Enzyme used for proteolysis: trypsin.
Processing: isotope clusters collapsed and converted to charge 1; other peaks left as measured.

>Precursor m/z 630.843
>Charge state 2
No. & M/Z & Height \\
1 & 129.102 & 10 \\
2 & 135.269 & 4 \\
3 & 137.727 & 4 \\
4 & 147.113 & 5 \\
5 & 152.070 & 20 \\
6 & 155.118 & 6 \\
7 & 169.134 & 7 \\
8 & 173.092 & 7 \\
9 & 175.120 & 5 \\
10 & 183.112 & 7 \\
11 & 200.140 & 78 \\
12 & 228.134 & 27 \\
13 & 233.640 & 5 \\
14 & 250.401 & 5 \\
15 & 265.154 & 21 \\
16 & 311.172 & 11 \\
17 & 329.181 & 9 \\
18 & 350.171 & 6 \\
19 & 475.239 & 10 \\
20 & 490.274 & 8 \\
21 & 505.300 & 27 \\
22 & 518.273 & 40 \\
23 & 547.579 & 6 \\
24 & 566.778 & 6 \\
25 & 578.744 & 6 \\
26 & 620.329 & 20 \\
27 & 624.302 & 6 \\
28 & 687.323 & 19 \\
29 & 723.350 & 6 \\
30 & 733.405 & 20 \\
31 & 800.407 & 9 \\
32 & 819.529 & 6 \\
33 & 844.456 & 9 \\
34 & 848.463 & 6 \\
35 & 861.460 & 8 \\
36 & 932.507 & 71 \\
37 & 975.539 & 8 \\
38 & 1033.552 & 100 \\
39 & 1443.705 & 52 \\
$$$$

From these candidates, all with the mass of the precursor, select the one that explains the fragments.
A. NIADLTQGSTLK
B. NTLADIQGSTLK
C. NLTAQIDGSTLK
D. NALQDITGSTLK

NLTAQIDGSTLK, option C. Ion matches (b and y): 4 for A, 5 for B, 9 for C and 2 for D.

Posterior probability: 0.99
Fragment assignments: {"y10": 1033.552, "a2": 200.140, "y9": 932.507, "b2": 228.134, "y5": 505.300, "y7": 733.405, "y6": 620.329, "b3-18": 311.172, "y1-18": 129.102, "b3": 329.181, "y8-17": 844.456, "y8": 861.460, "TA internal": 173.092, "y1": 147.113}